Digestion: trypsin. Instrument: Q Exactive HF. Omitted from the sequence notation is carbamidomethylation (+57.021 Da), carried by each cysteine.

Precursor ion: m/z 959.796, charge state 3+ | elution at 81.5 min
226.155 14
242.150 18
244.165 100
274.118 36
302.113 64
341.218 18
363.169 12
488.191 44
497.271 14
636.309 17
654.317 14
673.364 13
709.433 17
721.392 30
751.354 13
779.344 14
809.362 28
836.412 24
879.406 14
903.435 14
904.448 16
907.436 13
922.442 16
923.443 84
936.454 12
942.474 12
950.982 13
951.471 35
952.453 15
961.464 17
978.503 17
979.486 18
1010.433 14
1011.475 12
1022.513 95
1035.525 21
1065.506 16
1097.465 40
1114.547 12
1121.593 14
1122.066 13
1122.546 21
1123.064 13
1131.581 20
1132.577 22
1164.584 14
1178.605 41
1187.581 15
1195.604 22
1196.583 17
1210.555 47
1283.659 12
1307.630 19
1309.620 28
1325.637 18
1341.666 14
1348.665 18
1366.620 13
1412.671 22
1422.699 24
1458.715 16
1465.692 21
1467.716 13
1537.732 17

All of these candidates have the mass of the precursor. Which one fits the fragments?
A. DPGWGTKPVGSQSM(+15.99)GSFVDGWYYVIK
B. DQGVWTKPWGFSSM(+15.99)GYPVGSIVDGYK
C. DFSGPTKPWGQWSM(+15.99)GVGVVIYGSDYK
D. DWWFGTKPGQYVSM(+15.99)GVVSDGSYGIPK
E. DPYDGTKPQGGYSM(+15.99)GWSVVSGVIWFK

Option D: DWWFGTKPGQYVSM(+15.99)GVVSDGSYGIPK. The number of matched b and y ions is 2 for A, 0 for B, 1 for C, 14 for D and 0 for E.

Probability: 90%
Assignments:
226.155  y2-18
244.165  y2
274.118  a2
302.113  b2
488.191  b3
654.317  y13-18^2
721.392  y7
836.412  y8
923.443  y9
1022.513  y10
1121.593  y11
1122.066  y22^2
1178.605  y12
1307.630  y13-18
1325.637  y13
1348.665  y14-64
1366.620  b11
1412.671  y14
1465.692  b12